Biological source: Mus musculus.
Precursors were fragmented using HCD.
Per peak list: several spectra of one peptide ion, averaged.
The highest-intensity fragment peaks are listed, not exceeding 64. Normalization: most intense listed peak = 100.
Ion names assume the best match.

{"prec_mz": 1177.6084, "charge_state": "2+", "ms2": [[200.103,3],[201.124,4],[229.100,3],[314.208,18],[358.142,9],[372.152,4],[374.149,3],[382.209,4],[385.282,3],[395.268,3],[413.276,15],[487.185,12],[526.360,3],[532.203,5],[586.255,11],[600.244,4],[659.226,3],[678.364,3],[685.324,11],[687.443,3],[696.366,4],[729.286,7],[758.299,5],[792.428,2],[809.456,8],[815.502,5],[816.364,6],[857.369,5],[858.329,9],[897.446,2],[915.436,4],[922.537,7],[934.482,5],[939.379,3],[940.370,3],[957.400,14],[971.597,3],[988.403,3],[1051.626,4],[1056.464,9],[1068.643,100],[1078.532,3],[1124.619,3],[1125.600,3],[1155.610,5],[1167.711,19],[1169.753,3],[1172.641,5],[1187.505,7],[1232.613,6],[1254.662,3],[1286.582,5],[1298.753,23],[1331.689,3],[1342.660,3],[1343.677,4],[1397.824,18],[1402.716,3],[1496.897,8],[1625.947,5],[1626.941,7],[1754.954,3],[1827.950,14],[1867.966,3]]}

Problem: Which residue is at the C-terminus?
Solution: Lysine, i.e. K.

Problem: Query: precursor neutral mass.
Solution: 2353.202 Da, calculated as (m/z − 1.00728) × 2.

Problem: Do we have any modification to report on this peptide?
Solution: Nope.

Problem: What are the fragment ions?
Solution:
mz,ion
687.443,y6
815.502,y7 +Q
971.597,y9 +GV
1068.643,y10 +P
1167.711,y11 +V
1298.753,y12 +M
1397.824,y13 +V
1496.897,y14 +V
1625.947,y15 +E
1754.954,y16 +E
200.103,b2 +AQ
372.152,b4 +GD
600.244,b6 +PM
729.286,b7 +E
858.329,b8 +E
957.400,b9 +V
1056.464,b10 +V
1187.505,b11 +M
1286.582,b12 +V
1051.626,y10-NH3
939.379,b9-H2O
940.370,b9-NH3
201.124,internal SL
229.100,internal PM
314.208,internal SLL
358.142,internal PME
382.209,internal PGVQ
487.185,internal PMEE
586.255,internal PMEEV
685.324,internal PMEEVV
1626.941,y15 13C

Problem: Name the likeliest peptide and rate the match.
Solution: AQGDPMEEVVMVPGVQNSLLLK
Assignment confidence: 0.99

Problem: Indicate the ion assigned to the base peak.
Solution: m/z 1068.643, ion y10, the last 10 residues (PGVQNSLLLK), charge 1+.

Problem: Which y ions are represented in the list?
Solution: y6, y7, y9, y10, y11, y12, y13, y14, y15 and y16.

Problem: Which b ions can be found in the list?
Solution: b2, b4, b6, b7, b8, b9, b10, b11 and b12.

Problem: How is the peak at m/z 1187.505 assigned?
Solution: The peak at m/z 1187.505 is the ion b11, which here means the first 11 residues (AQGDPMEEVVM), charge 1+.